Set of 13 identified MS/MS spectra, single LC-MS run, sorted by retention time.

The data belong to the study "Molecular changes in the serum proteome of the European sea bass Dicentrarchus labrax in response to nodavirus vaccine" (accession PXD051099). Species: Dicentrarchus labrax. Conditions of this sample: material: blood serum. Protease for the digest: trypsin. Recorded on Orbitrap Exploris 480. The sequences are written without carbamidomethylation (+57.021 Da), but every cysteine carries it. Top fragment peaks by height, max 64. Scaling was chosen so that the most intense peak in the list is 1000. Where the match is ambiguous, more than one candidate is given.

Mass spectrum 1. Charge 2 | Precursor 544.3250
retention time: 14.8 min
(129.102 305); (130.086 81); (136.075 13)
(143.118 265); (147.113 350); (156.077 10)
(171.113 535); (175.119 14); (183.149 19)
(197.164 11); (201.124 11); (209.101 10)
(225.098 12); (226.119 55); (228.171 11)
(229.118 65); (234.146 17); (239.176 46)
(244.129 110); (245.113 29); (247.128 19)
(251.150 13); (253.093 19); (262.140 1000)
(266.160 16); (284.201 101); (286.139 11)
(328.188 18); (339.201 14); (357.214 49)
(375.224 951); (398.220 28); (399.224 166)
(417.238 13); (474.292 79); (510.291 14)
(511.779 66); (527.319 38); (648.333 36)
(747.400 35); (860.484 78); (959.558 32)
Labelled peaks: y_1 = 147.113; y_2 = 234.146; y_6 = 648.333; y_7 = 747.400; y_8 = 860.484; y_9 = 959.558; b_2 = 228.171; y_1-H2O = 129.102; y_1-NH3 = 130.086
Ranked matches: {"KVLVSQQASK": "90%"}
PTMs: none; Mass error: -3.9 ppm; Source protein: Ig-like domain-containing protein (A0A8C4DTG4); Measured neutral mass: 1086.635 Da

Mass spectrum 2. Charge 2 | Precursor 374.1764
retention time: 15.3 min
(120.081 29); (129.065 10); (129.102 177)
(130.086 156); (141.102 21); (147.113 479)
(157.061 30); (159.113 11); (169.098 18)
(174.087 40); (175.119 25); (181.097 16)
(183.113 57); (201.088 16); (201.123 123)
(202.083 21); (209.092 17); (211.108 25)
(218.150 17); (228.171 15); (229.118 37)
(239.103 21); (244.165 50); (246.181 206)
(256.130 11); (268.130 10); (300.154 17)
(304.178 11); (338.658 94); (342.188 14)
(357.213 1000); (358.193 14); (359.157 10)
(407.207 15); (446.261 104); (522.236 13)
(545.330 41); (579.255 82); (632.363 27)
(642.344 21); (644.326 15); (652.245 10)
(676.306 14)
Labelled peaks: y_1 = 175.119; y_3 = 407.207; y_4 = 522.236; y_5 = 579.255; y_6 = 676.306; y_6 2+ = 338.658; b_2 = 169.098; a_2 = 141.102
Ranked matches: {"APGDMTR": "90%"}
PTMs: none; Mass error: +0.2 ppm; Source protein: protein-glutamine gamma-glutamyltransferase (f13a1b, A0A8C4F060); Measured neutral mass: 746.338 Da

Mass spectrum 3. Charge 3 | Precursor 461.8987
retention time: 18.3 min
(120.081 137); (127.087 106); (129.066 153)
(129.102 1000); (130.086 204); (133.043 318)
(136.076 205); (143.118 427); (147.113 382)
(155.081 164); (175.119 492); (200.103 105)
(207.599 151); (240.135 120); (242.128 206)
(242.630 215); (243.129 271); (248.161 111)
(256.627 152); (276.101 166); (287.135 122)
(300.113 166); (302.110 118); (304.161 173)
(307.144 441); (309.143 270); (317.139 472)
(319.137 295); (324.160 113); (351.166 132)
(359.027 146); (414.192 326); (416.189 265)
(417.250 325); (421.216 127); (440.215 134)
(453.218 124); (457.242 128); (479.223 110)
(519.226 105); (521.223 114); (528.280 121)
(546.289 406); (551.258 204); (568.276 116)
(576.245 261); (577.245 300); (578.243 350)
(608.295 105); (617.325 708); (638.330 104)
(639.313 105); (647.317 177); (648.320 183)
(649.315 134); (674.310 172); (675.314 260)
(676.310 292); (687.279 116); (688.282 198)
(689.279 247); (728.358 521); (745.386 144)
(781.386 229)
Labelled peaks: y_1 = 175.119; y_2 = 304.161; y_3 = 417.250; y_4 = 546.289; y_5 = 617.325; y_6 = 745.386; b_2 = 240.135; b_4 = 440.215; b_5 = 568.276; b_6 = 639.313; y_2-NH3 = 287.135; y_4-H2O = 528.280; y_6-NH3 = 728.358; b_3-H2O = 351.166; KEAQ internal = 457.242
Ranked matches: {"[-17.0265]-QKEAQAQAELER": "99%"}
PTMs: cyclisation to pyroglutamate on the N-terminus; Mass error: -3.4 ppm; Source protein: B30.2/SPRY domain-containing protein (si:ch211-14a17.10, A0A8P4GA14); Measured neutral mass: 1382.674 Da

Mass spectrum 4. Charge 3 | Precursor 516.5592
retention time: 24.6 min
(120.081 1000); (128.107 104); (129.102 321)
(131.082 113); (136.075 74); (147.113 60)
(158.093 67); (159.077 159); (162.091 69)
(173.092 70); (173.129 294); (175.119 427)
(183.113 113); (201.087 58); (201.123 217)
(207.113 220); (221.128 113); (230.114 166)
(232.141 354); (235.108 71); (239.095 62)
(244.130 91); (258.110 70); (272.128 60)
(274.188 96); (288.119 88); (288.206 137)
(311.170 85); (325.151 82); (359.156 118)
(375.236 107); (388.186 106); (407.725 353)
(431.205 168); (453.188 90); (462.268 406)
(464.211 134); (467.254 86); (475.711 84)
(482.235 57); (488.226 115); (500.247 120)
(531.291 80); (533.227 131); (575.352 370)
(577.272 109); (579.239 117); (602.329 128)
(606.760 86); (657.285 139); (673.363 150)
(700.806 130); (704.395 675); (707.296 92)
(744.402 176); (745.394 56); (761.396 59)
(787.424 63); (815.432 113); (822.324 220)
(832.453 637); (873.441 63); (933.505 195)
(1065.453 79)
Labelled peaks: y_1 = 175.119; y_4 = 464.211; y_5 = 579.239; y_6 = 707.296; y_7 = 822.324; y_8 2+ = 475.711; y_9 = 1065.453; y_9 2+ = 533.227; y_10 2+ = 606.760; y_11 2+ = 657.285; y_12 2+ = 700.806; b_2 = 235.108; y_1-NH3 = 158.093; a_2 = 207.113; DKD internal = 359.156; imm(F) = 120.081
Ranked matches: {"FSTFDKDQDSSDR": "99%"}
PTMs: none; Mass error: +1.4 ppm; Source protein: Fibrinogen C-terminal domain-containing protein (LOC127374614, A0A8C4DSV2); Measured neutral mass: 1546.656 Da
Likely interfering peptide: VTQELSTVR/2 at m/z 516.79, with b_2 = 201.123; y_2 = 274.188; y_3 = 375.236; y_4 = 462.268; y_5 = 575.352; y_6 = 704.395; y_7 = 832.453; y_8 = 933.505

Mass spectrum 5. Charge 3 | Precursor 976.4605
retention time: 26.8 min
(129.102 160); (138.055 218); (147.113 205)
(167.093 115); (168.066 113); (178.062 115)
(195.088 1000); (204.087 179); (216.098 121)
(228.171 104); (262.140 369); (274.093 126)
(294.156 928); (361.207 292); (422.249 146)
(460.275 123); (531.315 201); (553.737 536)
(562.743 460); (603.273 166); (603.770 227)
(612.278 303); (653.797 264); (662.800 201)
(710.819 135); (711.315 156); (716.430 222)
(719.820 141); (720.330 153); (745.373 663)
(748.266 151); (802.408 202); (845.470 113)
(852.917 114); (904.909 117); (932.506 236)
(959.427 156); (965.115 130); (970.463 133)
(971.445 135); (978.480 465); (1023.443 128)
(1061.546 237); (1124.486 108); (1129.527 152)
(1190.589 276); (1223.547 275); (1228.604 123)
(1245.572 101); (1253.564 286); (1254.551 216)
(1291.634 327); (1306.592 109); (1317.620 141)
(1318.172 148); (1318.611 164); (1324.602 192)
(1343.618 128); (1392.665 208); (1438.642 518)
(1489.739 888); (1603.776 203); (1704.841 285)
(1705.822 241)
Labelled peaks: y_1 = 147.113; y_2 = 262.140; y_3 = 361.207; y_4 = 460.275; y_5 = 531.315; y_7 = 716.430; y_8 = 845.470; y_9 = 932.506; y_10 = 1061.546; y_11 = 1190.589; y_12 = 1291.634; y_13 = 1392.665; y_14 = 1489.739; y_14 2+ = 745.373; y_15 = 1603.776; y_16 = 1704.841; y_16 2+ = 852.917; y_23 2+ = 1253.564; y_24 2+ = 1317.620; b_2 = 195.088; b_3 = 294.156; b_4 = 422.249; b_9 = 1023.443; b_10 = 1124.486; b_10 2+ = 562.743; b_11 = 1223.547; b_11 2+ = 612.278; b_12 = 1324.602; b_12 2+ = 662.800; b_13 = 1438.642; b_13 2+ = 719.820; y_1-H2O = 129.102; b_10-H2O 2+ = 553.737; b_11-H2O 2+ = 603.273; b_11-NH3 2+ = 603.770; b_12-H2O = 1306.592; b_12-H2O 2+ = 653.797; b_13-H2O 2+ = 710.819; b_13-NH3 2+ = 711.315; a_2 = 167.093; precursor-H2O 3+ = 970.463; NT internal = 216.098; VK internal = 228.171
Ranked matches: {"GHVKPDDCNTVTNPTTEESEGKAVVDK": "99%"}
PTMs: only the fixed ones; Mass error: -0.6 ppm; Source protein: Complement component C9 (A0A8C4F532); Measured neutral mass: 2926.360 Da

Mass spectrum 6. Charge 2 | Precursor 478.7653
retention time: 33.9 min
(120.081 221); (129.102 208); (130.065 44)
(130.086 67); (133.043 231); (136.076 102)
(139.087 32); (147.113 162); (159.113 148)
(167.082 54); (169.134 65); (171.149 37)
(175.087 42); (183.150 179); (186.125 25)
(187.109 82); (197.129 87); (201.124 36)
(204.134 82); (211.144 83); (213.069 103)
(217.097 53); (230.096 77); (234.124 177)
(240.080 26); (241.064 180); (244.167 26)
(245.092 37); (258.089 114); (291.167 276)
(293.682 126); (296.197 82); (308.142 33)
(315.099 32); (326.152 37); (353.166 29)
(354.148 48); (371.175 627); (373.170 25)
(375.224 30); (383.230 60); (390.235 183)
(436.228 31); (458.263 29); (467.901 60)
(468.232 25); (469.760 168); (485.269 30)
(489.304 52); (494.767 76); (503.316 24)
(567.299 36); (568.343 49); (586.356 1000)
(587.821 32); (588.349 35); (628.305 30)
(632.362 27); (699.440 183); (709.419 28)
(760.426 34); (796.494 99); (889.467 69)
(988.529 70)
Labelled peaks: y_1 = 147.113; y_2 = 204.134; y_3 = 291.167; y_4 = 390.235; y_5 = 489.304; y_6 = 586.356; y_6 2+ = 293.682; y_7 = 699.440; y_8 = 796.494; b_2 = 258.089; b_3 = 371.175; b_4 = 468.232; b_5 = 567.299; y_1-H2O = 129.102; y_1-NH3 = 130.086; y_2-H2O = 186.125; y_2-NH3 = 187.109; y_6-H2O = 568.343; b_2-H2O = 240.080; b_3-H2O = 353.166; a_1 = 133.043; a_2 = 230.096; precursor-H2O 2+ = 469.760; PV-CO internal = 169.134; PI-CO internal = 183.150; PV internal = 197.129; PI internal = 211.144; PVV internal = 296.197; PVVS internal = 383.230
Ranked matches: {"CPIPVVSGK": "99%"}
PTMs: only the fixed ones; Mass error: -0.0 ppm; Source protein: Fibrinogen beta chain (fgb, A0A8C4DSN1); Measured neutral mass: 955.516 Da
Likely interfering peptide: NFSVVEQEKIDK/3 at m/z 479.25, with y_3 = 375.224; y_4 = 503.316; y_5 = 632.362; y_6 = 760.426; y_7 = 889.467; y_8 = 988.529

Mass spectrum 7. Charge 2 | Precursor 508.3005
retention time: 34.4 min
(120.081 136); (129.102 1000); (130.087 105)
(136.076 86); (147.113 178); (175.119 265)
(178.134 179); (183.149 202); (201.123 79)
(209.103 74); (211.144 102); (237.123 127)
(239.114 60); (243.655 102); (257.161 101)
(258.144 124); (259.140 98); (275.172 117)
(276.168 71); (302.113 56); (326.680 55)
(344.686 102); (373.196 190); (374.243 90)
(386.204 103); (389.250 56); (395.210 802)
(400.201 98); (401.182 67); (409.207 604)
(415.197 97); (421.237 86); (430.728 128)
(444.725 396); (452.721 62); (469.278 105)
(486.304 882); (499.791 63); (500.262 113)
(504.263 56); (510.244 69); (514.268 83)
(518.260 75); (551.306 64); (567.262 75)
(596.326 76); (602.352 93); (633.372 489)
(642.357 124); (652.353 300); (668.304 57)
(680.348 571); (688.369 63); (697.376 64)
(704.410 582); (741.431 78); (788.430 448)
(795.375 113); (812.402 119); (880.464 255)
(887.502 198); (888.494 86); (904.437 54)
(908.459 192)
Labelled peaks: y_1 = 147.113; y_2 = 275.172; y_3 = 374.243; y_5 = 602.352; y_6 = 788.430; y_7 = 887.502; b_5 = 642.357; b_6 = 741.431; y_1-H2O = 129.102; y_1-NH3 = 130.087; y_2-H2O = 257.161; y_2-NH3 = 258.144; y_6-NH3 2+ = 386.204; b_2-NH3 = 211.144; precursor-NH3 2+ = 499.791
Ranked matches: {"KVWDIVQK": "99%"}
PTMs: none; Mass error: +0.2 ppm; Source protein: Complement component c3-1 (C3, F8R8R0); Measured neutral mass: 1014.586 Da

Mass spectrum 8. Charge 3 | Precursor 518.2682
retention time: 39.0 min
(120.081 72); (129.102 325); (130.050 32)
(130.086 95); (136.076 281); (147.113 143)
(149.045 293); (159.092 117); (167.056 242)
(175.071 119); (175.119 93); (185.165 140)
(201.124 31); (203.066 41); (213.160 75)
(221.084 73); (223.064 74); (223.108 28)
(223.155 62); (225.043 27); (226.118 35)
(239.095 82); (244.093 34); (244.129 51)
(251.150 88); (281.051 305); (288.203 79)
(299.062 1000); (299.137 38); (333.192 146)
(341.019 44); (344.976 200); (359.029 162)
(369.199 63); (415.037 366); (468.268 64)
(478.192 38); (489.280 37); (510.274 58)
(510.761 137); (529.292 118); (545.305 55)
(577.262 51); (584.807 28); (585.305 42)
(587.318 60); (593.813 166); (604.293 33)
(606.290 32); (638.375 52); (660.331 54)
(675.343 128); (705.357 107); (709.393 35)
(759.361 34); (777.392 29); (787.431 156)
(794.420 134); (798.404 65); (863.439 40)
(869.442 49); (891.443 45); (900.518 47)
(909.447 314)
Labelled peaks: y_1 = 175.119; y_3 = 369.199; y_4 = 468.268; y_6 = 638.375; y_7 = 798.404; y_8 = 869.442; b_2 = 213.160; a_2 = 185.165
Ranked matches: {"VLVENEACGIVGHR": "90%"}
PTMs: only the fixed ones; Mass error: +0.0 ppm; Source protein: von Willebrand factor (vwf, A0A8C4DJT8); Measured neutral mass: 1551.783 Da

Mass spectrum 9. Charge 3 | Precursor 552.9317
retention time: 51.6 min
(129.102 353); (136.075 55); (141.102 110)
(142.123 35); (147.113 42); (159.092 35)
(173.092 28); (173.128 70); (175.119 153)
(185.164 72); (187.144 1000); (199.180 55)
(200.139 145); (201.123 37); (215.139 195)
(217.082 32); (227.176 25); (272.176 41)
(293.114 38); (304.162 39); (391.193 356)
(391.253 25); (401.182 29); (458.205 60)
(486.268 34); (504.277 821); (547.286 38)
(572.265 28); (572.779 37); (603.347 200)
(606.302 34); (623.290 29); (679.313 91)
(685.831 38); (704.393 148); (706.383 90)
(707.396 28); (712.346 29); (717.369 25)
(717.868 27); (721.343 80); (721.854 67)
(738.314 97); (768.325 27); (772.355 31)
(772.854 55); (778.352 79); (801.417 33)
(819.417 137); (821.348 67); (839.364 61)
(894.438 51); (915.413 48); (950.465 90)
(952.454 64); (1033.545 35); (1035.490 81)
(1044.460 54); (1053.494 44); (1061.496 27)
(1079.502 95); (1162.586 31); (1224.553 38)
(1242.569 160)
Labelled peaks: y_1 = 175.119; y_5 = 606.302; y_6 = 721.343; y_7 = 778.352; y_8 = 915.413; y_8 2+ = 458.205; y_9 = 1044.460; y_10 2+ = 572.265; y_12 2+ = 679.313; y_13 2+ = 772.355; a_2 = 272.176; imm(W) = 159.092; y_13 2+ iso1 = 772.854
Ranked matches: {"IWDVVEHGDIGCTR": "90%"}
PTMs: only the fixed ones; Mass error: +0.4 ppm; Source protein: Complement component c3b, tandem duplicate 1 (LOC127354096, A0A8C4GSL5); Measured neutral mass: 1655.773 Da
Likely interfering peptide: TIAKYEMDTVLSER/3 at m/z 552.61, with b_2 = 215.139; y_2 = 304.162; y_3 = 391.193; y_4 = 504.277; y_5 = 603.347; y_6 = 704.393; b_6 = 706.383; y_7 = 819.417; y_8 = 950.465; b_9 = 1053.494; y_9 = 1079.502; y_10 = 1242.569

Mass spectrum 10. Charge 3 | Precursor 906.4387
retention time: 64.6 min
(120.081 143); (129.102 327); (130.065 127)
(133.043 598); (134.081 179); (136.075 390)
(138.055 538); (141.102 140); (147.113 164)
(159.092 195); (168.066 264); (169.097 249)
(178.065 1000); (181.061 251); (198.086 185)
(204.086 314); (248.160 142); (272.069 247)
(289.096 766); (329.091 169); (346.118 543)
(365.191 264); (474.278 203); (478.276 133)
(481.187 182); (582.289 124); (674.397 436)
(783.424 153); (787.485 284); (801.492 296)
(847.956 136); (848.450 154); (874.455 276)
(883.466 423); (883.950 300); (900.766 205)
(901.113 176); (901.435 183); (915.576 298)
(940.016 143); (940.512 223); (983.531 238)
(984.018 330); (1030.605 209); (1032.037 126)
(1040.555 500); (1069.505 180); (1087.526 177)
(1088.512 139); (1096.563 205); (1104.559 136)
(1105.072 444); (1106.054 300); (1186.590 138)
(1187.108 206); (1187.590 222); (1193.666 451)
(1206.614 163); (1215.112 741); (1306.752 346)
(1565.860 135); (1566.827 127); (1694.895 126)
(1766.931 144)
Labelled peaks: y_1 = 147.113; y_4 = 474.278; y_6 = 674.397; y_7 = 787.485; y_8 = 915.576; y_9 = 1030.605; y_10 = 1193.666; y_11 = 1306.752; y_13 = 1565.860; y_13 2+ = 783.424; y_14 = 1694.895; y_14 2+ = 847.956; y_15 2+ = 883.466; y_16 2+ = 940.016; y_17 2+ = 983.531; y_18 2+ = 1040.555; y_19 2+ = 1105.072; y_20 2+ = 1186.590; y_21 2+ = 1215.112; b_2 = 289.096; b_3 = 346.118; y_1-H2O = 129.102; y_15-H2O 2+ = 874.455; y_18-NH3 2+ = 1032.037; y_19-NH3 2+ = 1096.563; y_21-NH3 2+ = 1206.614; b_2-NH3 = 272.069; b_3-NH3 = 329.091; a_1 = 133.043; precursor-NH3 3+ = 900.766; imm(Y) = 136.075; y_14 2+ iso1 = 848.450; y_16 2+ iso1 = 940.512
Ranked matches: {"CQGYENSLAECVIYDKISLGNRK": "99%"}
PTMs: only the fixed ones; Mass error: -0.2 ppm; Source protein: trypsin (cfi, A0A8C4H1E1); Measured neutral mass: 2716.294 Da

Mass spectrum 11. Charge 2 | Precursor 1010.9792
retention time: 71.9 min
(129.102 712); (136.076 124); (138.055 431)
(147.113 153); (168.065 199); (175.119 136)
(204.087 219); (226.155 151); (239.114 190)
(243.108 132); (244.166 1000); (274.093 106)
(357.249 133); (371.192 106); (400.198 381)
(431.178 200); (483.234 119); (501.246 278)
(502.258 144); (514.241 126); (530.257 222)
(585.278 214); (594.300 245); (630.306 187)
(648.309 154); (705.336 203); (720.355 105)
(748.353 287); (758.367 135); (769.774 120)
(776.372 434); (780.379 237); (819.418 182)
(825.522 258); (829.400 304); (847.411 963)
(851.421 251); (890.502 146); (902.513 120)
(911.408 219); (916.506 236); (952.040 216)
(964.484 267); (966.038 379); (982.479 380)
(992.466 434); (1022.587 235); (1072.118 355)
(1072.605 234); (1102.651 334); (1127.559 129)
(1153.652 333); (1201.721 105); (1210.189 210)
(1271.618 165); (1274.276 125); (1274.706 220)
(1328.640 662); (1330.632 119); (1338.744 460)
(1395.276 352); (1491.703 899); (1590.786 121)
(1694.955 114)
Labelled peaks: y_1 = 175.119; y_4 = 594.300; y_5 = 780.379; y_6 = 851.421; y_8 = 1127.559; y_10 = 1271.618; y_11 = 1328.640; y_12 = 1491.703; b_5 = 530.257; imm(Y) = 136.076
Ranked matches: {"TSQNVYGGSYLAWYQQR": "99%"}
PTMs: none; Mass error: -0.0 ppm; Source protein: Ig-like domain-containing protein (A0A8P4KT53); Measured neutral mass: 2019.944 Da

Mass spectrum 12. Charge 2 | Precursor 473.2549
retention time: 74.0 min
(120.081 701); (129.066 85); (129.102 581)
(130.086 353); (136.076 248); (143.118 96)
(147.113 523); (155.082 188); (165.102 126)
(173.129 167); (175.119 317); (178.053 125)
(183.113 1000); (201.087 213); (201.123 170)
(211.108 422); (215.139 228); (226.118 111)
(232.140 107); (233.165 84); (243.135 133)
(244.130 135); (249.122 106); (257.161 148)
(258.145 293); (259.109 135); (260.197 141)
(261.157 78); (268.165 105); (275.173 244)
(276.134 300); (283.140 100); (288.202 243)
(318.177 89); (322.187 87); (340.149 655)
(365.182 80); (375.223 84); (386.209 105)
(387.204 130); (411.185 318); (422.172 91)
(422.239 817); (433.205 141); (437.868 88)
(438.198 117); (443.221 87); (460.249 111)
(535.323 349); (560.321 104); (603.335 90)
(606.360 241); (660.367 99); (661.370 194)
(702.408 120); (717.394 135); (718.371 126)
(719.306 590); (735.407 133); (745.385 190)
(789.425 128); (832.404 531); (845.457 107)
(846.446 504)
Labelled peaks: y_1 = 147.113; y_2 = 275.173; y_3 = 422.239; y_4 = 535.323; y_4 2+ = 268.165; y_5 = 606.360; y_6 = 735.407; b_2 = 211.108; b_3 = 340.149; b_4 = 411.185; y_1-H2O = 129.102; y_1-NH3 = 130.086; y_2-H2O = 257.161; y_2-NH3 = 258.145; y_6-H2O = 717.394; y_6-NH3 = 718.371; a_2 = 183.113; EA internal = 201.087; IF-CO internal = 233.165; IF internal = 261.157; FQ internal = 276.134; imm(F) = 120.081
Ranked matches: {"[-17.0265]-QVEAIFQK": "99%"}
PTMs: cyclisation to pyroglutamate on the N-terminus; Mass error: -1.6 ppm; Source protein: Type-4 ice-structuring protein LS-12 (LOC127357679, A0A8P4G8J9); Measured neutral mass: 944.495 Da

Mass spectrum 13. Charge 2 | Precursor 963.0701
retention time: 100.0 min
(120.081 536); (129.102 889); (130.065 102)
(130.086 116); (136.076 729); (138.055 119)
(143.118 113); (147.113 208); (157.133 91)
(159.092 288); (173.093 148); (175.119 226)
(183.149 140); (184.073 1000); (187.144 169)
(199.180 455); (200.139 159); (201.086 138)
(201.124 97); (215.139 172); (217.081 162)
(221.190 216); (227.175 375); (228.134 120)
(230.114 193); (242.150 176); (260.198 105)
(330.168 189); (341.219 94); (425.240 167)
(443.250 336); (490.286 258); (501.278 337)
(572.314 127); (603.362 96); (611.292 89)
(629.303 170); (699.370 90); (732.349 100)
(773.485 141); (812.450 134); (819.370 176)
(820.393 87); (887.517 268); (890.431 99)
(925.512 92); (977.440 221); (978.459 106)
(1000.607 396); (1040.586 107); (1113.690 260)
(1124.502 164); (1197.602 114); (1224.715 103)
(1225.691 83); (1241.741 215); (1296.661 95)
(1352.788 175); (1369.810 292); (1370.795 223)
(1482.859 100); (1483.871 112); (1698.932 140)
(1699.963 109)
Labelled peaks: y_1 = 147.113; y_2 = 260.198; y_4 = 490.286; y_5 = 603.362; y_7 = 773.485; y_8 = 887.517; y_9 = 1000.607; y_10 = 1113.690; y_11 = 1241.741; y_12 = 1369.810; b_2 = 227.175; b_4 = 443.250; b_7 = 812.450; y_1-H2O = 129.102; y_1-NH3 = 130.086; y_11-NH3 = 1224.715; y_12-NH3 = 1352.788; b_4-H2O = 425.240; a_2 = 199.180; ISE internal = 330.168; IIN internal = 341.219
Ranked matches: {"IISEIQQIINGLITELK": "99%"}
PTMs: none; Mass error: +0.6 ppm; Source protein: Vitellogenin domain-containing protein (apobb.1, A0A8C4GX89); Measured neutral mass: 1924.126 Da